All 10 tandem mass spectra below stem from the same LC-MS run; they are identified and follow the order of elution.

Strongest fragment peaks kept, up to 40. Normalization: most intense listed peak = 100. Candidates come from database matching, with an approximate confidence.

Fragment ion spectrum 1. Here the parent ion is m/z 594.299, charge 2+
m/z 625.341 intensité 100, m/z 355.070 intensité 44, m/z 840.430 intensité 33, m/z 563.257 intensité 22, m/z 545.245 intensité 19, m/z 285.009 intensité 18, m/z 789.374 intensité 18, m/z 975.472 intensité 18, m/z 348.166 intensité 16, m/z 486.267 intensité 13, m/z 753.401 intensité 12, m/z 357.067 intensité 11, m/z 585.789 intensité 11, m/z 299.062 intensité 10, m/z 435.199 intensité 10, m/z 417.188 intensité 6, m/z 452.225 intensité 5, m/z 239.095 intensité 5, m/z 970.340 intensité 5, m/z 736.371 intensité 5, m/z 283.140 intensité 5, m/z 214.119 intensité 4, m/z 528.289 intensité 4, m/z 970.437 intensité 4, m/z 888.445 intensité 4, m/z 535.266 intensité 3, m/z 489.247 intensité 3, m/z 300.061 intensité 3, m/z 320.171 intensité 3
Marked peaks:
320.171,a3
348.166,b3
417.188,b4-H2O
435.199,b4
452.225,internal VHSQ
489.247,y8++
528.289,y4
545.245,b5-H2O
563.257,b5
585.789,parent-NH3++
625.341,y5
736.371,y6-NH3
753.401,y6
840.430,y7
Ranked matches:
- [-17.0265]-QVHSQPPQQR (confident, 99%)
Probable second peptide in the scan: VNSVDTSPNQK (2+), giving b2 214.119, y4 486.267, y7 789.374, y8 888.445, y9 975.472

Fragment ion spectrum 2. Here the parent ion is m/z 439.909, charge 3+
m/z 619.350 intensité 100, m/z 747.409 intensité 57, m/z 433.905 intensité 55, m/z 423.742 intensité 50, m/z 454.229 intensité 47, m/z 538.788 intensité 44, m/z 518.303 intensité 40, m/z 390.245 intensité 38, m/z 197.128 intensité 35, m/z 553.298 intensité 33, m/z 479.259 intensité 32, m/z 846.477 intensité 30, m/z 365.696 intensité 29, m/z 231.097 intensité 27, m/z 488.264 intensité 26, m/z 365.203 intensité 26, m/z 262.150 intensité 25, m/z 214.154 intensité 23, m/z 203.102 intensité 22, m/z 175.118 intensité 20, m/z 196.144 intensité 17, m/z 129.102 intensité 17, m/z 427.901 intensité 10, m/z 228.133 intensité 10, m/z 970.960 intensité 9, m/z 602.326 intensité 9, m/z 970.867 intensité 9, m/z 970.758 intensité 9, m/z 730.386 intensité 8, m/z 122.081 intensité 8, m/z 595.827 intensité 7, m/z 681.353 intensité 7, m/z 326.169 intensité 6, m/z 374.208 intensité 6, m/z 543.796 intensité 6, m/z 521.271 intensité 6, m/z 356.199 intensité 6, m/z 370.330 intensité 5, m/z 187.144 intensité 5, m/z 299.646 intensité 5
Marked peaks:
175.118,y1
203.102,internal TE-CO
214.154,a2
228.133,internal VQ
231.097,internal TE
262.150,y2
326.169,b3-NH3
365.203,y6-H2O++
365.696,y6-NH3++
374.208,y6++
390.245,y3
423.742,y7++
433.905,parent-H2O+++
454.229,b4-H2O
479.259,y8-H2O++
488.264,y8++
518.303,y4
538.788,y9++
553.298,b5-H2O
602.326,y5-NH3
619.350,y5
681.353,b6-H2O
730.386,y6-NH3
747.409,y6
846.477,y7
Ranked matches:
- QLTEVQTQKSR (confident, 99%)

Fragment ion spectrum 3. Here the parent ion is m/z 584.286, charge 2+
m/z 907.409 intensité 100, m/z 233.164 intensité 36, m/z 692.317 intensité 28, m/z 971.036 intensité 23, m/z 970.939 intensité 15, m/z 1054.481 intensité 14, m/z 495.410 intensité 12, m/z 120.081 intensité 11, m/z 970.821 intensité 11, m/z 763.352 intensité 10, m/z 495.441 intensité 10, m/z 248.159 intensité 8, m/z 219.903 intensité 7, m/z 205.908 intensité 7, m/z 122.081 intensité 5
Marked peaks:
120.081,Imm-F
233.164,a2
248.159,y2
692.317,y7
763.352,y8
907.409,y10
1054.481,y11
Ranked matches:
- LFGSAGNASDTK (fairly confident, 90%)

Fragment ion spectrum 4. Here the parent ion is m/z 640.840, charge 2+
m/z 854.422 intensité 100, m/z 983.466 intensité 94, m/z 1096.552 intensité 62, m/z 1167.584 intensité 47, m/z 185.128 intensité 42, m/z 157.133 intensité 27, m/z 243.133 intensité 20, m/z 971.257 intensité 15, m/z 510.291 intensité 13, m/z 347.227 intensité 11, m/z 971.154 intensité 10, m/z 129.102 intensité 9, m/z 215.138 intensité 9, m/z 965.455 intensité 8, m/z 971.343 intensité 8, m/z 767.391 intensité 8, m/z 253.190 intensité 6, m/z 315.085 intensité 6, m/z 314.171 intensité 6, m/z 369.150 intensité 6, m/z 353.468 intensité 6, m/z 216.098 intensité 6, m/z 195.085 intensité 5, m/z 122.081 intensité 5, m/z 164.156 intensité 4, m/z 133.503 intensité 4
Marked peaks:
129.102,y1-H2O
157.133,a2
185.128,b2
215.138,internal IE-CO
216.098,internal SQ
243.133,internal IE
314.171,internal AIE
347.227,y3
510.291,y4
767.391,y6
854.422,y7
965.455,y8-H2O
983.466,y8
1096.552,y9
1167.584,y10
Ranked matches:
- IAIESQEYTVK (confident, 99%)

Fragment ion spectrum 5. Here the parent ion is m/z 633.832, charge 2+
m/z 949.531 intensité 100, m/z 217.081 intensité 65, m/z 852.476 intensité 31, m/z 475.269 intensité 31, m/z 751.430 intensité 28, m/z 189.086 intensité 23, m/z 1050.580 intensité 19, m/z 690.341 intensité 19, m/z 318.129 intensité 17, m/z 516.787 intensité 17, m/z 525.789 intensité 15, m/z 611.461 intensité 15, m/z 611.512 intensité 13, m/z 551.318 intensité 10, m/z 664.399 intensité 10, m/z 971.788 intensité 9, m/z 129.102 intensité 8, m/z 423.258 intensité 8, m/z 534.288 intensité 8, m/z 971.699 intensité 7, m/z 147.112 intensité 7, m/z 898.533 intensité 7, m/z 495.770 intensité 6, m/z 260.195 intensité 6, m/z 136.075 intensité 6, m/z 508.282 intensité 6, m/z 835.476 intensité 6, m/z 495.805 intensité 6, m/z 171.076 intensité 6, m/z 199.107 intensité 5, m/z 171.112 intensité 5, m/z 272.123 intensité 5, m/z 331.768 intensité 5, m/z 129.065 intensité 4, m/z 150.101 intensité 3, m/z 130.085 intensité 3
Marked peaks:
129.102,y1-H2O
130.085,y1-NH3
136.075,Imm-Y
147.112,y1
171.112,internal TP-CO
189.086,a2
199.107,internal TP
217.081,b2
260.195,y2
318.129,b3
423.258,y3
475.269,y8++
516.787,y9-H2O++
525.789,y9++
534.288,y4-NH3
551.318,y4
664.399,y5
690.341,internal PTSIQY
751.430,y6
852.476,y7
949.531,y8
1050.580,y9
Ranked matches:
- TDTPTSIQYIK (confident, 99%)

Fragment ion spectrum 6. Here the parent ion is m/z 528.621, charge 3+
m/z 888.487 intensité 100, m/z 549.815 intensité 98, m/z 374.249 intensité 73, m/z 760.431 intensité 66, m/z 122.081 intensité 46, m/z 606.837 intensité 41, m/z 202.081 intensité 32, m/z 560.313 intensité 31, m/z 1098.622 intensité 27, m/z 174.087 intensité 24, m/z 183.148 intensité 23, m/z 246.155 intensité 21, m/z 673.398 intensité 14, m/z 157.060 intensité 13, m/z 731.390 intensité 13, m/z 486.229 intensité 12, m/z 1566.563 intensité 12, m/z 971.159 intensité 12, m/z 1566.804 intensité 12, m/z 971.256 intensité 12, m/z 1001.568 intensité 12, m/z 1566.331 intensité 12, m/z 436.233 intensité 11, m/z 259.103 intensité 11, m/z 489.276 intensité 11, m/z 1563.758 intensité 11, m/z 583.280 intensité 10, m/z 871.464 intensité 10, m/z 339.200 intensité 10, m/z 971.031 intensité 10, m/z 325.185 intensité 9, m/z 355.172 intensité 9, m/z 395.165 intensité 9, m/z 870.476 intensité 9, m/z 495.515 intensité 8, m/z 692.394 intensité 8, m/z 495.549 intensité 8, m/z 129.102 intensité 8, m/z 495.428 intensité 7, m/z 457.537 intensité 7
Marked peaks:
129.102,y1-H2O
174.087,a2
202.081,b2
259.103,b3
325.185,internal LNP
339.200,internal PIQ
374.249,y3
436.233,y8-NH3++
486.229,b5
489.276,y4
549.815,y10++
560.313,y5
583.280,b6
606.837,y11++
673.398,y6
760.431,y7
870.476,y8-H2O
871.464,y8-NH3
888.487,y8
1001.568,y9
1098.622,y10
Ranked matches:
- NSGLNPIQSLADARK (confident, 99%)

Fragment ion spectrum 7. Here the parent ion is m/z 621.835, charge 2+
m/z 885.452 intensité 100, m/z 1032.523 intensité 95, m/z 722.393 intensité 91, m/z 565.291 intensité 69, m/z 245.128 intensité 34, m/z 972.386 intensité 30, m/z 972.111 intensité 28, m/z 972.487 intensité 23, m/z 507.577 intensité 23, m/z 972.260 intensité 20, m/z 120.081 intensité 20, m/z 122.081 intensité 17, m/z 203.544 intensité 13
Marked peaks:
120.081,Imm-F
245.128,internal PF
565.291,y10++
722.393,y7
885.452,y8
1032.523,y9
Ranked matches:
- LPFYGTGFGKR (fairly confident, 90%)

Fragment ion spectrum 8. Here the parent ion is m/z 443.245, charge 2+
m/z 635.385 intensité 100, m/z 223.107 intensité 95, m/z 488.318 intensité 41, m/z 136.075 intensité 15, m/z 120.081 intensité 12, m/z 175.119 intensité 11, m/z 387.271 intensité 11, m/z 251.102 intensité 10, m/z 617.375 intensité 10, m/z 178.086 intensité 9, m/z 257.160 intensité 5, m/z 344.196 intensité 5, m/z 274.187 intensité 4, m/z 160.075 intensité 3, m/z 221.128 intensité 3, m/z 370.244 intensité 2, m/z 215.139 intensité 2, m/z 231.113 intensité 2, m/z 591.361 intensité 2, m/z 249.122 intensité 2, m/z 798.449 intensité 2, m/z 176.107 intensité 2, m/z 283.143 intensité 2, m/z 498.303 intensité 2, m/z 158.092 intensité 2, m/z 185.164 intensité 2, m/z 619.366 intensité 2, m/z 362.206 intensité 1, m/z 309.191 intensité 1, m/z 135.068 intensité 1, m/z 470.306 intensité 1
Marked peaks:
120.081,Imm-F
136.075,Imm-Y
158.092,y1-NH3
175.119,y1
215.139,internal TI
221.128,internal FT-CO
223.107,a2
231.113,internal FT-H2O
249.122,internal FT
251.102,b2
257.160,y2-NH3
274.187,y2
309.191,y5-H2O++
344.196,internal FTI-H2O
362.206,internal FTI
370.244,y3-NH3
387.271,y3
470.306,y4-H2O
488.318,y4
617.375,y5-H2O
635.385,y5
798.449,y6
Ranked matches:
- SYFTIVR (confident, 99%)

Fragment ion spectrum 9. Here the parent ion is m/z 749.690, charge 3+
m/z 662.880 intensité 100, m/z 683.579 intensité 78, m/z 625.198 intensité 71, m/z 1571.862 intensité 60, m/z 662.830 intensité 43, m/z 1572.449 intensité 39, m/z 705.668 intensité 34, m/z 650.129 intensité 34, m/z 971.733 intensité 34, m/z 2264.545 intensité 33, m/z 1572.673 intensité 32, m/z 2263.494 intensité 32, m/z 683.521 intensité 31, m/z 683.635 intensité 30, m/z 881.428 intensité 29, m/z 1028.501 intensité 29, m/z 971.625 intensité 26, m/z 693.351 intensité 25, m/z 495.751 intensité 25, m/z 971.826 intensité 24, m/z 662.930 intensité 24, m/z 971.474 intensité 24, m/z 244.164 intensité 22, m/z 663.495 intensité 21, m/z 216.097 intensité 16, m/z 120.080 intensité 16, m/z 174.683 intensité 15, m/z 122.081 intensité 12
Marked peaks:
120.080,Imm-F
216.097,b2
244.164,y2
693.351,y7
881.428,y9
1028.501,y10
Ranked matches:
- SQNYDQPSSVIFTSGTSGFPK (fairly confident, 90%)

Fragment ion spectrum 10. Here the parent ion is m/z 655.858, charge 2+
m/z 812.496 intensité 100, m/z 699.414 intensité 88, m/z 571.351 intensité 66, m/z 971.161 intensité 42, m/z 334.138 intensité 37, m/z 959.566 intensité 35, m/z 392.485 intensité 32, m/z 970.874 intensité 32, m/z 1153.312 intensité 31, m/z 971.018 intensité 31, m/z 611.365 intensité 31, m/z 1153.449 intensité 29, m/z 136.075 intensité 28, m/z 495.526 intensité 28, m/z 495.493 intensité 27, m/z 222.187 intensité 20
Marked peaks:
136.075,Imm-Y
334.138,b3-H2O
571.351,y5
699.414,y6
812.496,y7
959.566,y8
Ranked matches:
- STYFLQSPVLR (fairly confident, 90%)

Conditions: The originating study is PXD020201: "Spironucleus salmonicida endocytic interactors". Organism of origin: Spironucleus salmonicida. The study looks at the endocytic system of Giardia lamblia and related metamonads, including clathrin heavy chain (CHC) and light chain across lineages. For Spironucleus salmonicida, HA-tagged CHC interactors were identified by native (non-cross-linked) co-immunoprecipitation, with co-IPs from non-transgenic wild-type parasites as controls. For digestion, trypsin was used. Instrument = Orbitrap Fusion Lumos.